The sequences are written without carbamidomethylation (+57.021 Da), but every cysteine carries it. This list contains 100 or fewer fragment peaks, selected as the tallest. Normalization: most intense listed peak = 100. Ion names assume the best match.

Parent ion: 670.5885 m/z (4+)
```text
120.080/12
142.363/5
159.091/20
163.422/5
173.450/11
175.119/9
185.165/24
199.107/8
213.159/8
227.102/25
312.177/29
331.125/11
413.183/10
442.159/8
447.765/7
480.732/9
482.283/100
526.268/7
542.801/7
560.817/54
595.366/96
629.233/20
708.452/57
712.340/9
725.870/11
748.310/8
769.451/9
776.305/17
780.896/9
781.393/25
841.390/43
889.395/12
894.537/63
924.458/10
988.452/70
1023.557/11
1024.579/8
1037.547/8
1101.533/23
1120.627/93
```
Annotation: 175.12 (y1+) | 312.18 (y2+) | 482.28 (y4+) | 595.37 (y5+) | 708.45 (y6+) | 894.54 (y7+) | 447.77 (y7++) | 1023.56 (y8+) | 1120.63 (y9+) | 560.82 (y9++) | 725.87 (y13++) | 213.16 (b2+) | 712.34 (b7+) | 841.39 (b8+) | 988.45 (b9+) | 1101.53 (b10+) | 780.90 (y14-H2O++) | 781.39 (y14-NH3++) | 924.46 (b9-CH4SO+) | 185.17 (a2+) | 199.11 (PE-CO internal) | 227.10 (PE internal) | 331.13 (TGGD internal) | 413.18 (PEW internal) | 526.27 (PEWL internal) | 120.08 (imm(F)) | 159.09 (imm(W))
Putative IDs:
* LVGSHM(ox)AEFLQTGGDPEWLLGLHR	95%
* LVGSH(ox)MAEFLQTGGDPEWLLGLHR	5%
Modified residues: oxidation on M6 | Protein's organism: Homo sapiens | Neutral mass: 2678.325 Da | Cleavage: one end was not made by the enzyme | Order taken from the database: L1-V2, G3-A7, T12-D15, G21-L22

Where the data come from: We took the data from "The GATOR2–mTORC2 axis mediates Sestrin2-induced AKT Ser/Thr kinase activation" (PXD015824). The sample derives from Homo sapiens. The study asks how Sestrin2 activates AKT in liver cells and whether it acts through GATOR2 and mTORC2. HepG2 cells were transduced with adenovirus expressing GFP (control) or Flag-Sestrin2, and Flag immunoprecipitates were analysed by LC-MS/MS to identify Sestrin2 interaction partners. Recorded for this sample: strain: HepG2; material: cell lysate; extract: anti-Flag pull-down; time: 24 h after adenovirus. Protein cleavage by trypsin. MS2 spectra: HCD, acquired on Orbitrap Fusion.